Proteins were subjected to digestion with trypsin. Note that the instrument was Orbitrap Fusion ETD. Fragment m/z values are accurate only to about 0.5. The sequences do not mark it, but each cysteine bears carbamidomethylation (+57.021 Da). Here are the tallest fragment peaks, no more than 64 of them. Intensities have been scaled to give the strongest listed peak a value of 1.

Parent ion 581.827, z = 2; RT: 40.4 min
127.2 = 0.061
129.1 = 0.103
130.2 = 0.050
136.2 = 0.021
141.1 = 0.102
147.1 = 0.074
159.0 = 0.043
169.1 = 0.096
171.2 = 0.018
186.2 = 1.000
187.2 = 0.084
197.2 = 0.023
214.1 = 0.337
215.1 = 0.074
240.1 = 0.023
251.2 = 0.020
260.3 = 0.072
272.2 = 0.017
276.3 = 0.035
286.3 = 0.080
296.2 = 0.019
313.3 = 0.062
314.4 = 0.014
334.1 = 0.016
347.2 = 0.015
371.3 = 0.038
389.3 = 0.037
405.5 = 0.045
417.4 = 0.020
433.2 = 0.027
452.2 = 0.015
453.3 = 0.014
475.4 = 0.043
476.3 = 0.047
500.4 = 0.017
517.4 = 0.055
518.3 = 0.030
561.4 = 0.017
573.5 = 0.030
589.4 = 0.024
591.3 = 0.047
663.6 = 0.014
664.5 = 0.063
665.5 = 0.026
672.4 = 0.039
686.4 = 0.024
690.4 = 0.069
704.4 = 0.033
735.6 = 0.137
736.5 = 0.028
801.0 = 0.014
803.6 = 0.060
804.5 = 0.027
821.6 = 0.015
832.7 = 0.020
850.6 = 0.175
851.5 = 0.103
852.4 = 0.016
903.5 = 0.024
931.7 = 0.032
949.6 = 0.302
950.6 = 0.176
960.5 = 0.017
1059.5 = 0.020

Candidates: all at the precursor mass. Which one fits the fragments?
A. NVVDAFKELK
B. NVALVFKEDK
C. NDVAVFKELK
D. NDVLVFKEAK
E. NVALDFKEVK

Candidate A. The number of matched b and y ions is 13 for A, 5 for B, 8 for C, 4 for D and 4 for E.

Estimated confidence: 99%
Annotation: 147.1 is y1+ +K, 260.3 is y2+ +L, 389.3 is y3+ +E, 517.4 is y4+ +K, 664.5 is y5+ +F, 735.6 is y6+ +A, 850.6 is y7+ +D, 949.6 is y8+ +V, 475.4 is y8++, 214.1 is b2+ +NV, 313.3 is b3+ +V, 903.5 is b8+, 129.1 is y1-H2O+, 371.3 is y3-H2O+, 931.7 is y8-H2O+, 197.2 is b2-NH3+, 296.2 is b3-NH3+, 186.2 is a2+, 665.5 is y5+ M+1, 736.5 is y6+ M+1, 851.5 is y7+ M+1, 950.6 is y8+ M+1